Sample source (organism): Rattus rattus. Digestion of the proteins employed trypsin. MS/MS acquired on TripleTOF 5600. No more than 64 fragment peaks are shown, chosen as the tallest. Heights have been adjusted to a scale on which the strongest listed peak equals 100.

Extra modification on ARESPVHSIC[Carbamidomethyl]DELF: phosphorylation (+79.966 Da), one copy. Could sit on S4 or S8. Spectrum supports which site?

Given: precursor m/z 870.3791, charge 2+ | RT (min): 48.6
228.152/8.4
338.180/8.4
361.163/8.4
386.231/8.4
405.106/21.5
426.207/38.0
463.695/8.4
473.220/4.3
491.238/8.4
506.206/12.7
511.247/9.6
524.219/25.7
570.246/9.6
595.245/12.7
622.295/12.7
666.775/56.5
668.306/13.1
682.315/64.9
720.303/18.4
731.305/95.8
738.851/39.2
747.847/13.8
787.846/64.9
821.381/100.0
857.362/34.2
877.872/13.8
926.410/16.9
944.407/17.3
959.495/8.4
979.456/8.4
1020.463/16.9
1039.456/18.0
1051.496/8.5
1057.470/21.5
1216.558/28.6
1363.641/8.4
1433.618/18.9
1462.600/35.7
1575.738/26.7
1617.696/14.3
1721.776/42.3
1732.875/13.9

The site is S4: ARES[Phospho]PVHSIC[Carbamidomethyl]DELF. The evidence from b6 at 720.303, b7 at 857.362 and y10 at 1216.558 fits S4 and not S8.

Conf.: 99%
Ions assigned:
1020.463: y8
1216.558: y10
720.303: b6
857.362: b7
944.407: b8
1057.470: b9
666.775: b11^2
731.305: b12^2
787.846: b13^2
426.207: b4-98
463.695: b8-18^2
959.495: b9-98
1039.456: b9-18
682.315: b12-98^2
738.851: b13-98^2
821.381: prec-98^2
338.180: int(HSI)
405.106: int(C[Carbamidomethyl]DE)